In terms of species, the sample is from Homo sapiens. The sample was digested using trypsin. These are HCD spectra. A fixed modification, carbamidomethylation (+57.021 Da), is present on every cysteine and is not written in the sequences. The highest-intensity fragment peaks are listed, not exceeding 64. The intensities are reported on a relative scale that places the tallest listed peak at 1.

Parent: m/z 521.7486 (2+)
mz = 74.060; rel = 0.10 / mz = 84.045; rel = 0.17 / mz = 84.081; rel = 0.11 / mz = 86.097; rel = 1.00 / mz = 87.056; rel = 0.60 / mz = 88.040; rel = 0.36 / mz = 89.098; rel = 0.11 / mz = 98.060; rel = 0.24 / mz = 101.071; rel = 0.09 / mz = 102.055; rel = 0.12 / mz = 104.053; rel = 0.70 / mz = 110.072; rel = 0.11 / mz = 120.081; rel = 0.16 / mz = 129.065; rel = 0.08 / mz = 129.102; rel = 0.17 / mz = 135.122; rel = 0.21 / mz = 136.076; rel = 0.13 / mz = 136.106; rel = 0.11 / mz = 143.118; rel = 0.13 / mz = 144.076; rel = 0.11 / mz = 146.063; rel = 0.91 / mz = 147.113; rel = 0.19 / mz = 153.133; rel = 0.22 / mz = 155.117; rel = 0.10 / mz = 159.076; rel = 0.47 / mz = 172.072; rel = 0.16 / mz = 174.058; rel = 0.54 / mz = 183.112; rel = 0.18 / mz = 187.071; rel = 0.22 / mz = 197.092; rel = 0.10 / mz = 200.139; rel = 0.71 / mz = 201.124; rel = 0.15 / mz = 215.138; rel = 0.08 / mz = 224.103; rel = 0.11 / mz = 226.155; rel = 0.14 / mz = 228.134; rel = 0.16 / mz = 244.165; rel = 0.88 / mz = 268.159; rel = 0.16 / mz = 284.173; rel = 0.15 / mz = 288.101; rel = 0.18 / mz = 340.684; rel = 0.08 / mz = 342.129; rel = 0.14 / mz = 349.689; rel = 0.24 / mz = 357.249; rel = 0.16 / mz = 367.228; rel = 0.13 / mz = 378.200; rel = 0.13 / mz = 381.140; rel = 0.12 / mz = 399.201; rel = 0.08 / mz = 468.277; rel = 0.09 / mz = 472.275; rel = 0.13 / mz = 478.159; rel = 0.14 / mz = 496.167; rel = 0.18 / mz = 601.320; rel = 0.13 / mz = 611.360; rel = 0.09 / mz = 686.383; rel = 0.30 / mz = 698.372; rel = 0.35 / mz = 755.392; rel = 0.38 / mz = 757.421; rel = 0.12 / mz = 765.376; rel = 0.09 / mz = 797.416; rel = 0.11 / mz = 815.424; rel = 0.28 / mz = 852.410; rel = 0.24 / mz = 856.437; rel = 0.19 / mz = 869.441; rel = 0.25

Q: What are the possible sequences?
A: [+42.0106]-MNGPEDLPK 99%

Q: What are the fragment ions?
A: {"147.11": "y1+", "244.17": "y2+", "357.25": "y3+", "472.28": "y4+", "601.32": "y5+", "698.37": "y6+", "349.69": "y6++", "755.39": "y7+", "378.20": "y7++", "869.44": "y8+", "174.06": "b1+", "288.10": "b2+", "129.10": "y1-H2O+", "226.16": "y2-H2O+", "340.68": "y6-H2O++", "852.41": "y8-NH3+", "146.06": "a1+", "144.08": "int NG-CO", "172.07": "int NG", "342.13": "int PED", "84.05": "imm(E-H2O)", "84.08": "imm(K-NH3)", "86.10": "imm(L/I)", "87.06": "imm(N)", "88.04": "imm(D)", "102.06": "imm(E)", "104.05": "imm(M)"}

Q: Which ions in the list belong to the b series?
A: b1 and b2.